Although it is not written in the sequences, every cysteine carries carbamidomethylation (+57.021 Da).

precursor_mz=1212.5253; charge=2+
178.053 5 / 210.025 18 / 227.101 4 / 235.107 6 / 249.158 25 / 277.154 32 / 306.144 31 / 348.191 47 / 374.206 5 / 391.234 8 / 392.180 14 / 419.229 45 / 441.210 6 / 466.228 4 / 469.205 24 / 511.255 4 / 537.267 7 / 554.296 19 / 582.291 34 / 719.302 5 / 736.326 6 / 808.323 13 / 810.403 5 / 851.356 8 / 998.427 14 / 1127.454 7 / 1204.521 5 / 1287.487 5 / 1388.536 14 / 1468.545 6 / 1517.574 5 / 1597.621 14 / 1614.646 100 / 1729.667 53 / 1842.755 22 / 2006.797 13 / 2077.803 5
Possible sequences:
  IYAAYIDPETCEFDQSQMDK [near certain]
Modified residues: only the fixed ones
Chemical formula: C105H154N24O38S2
Calculated mass: 2423.0297 Da
Share of listed intensity explained: 85%
Assigned peaks: 227.101: internal PE, 235.107: internal YA, 249.158: a2, 277.154: b2, 306.144: internal YAA, 348.191: b3, 391.234: a4, 392.180: internal YID, 419.229: b4, 469.205: internal YAAY, 554.296: a5, 582.291: b5, 719.302: y6-NH3, 736.326: y6, 810.403: b7, 851.356: y7, 998.427: y8, 1127.454: y9, 1287.487: y10, 1388.536: y11, 1517.574: y12, 1597.621: y13-NH3, 1614.646: y13, 1729.667: y14, 1842.755: y15

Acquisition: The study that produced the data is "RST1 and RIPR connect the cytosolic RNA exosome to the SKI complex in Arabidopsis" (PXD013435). The material is from Arabidopsis thaliana. Sample details: strain: Col-0; material: flower buds. Protease for the digest: trypsin. Source instrument: Q Exactive.